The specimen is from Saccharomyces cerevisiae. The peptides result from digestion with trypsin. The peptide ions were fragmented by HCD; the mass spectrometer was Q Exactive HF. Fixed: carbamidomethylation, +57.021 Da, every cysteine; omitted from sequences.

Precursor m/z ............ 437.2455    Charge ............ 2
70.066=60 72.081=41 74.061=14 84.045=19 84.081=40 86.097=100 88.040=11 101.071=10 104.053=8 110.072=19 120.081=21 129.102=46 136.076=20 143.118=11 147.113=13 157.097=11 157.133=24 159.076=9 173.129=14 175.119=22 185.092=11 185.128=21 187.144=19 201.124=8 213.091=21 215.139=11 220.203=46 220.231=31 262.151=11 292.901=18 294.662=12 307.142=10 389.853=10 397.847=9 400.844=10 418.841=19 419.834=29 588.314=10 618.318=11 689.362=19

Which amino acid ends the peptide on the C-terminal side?
Lysine [K].

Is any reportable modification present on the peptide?
No, none.

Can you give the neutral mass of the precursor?
From (m/z − 1.00728) × 2 we get 872.476 Da.

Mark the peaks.
147.113: y1 | 307.142: y2 | 588.314: y5 | 294.662: y5^2 | 689.362: y6 | 185.128: b2 | 129.102: y1-H2O | 157.133: a2 | 70.066: P immonium | 74.061: T immonium | 84.081: K-NH3 immonium | 86.097: L/I immonium

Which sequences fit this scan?
1. ALTPALCK 0.98

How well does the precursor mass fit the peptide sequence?
m/z calculated: 437.2468. Resulting error: -2.9 ppm.

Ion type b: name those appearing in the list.
b2.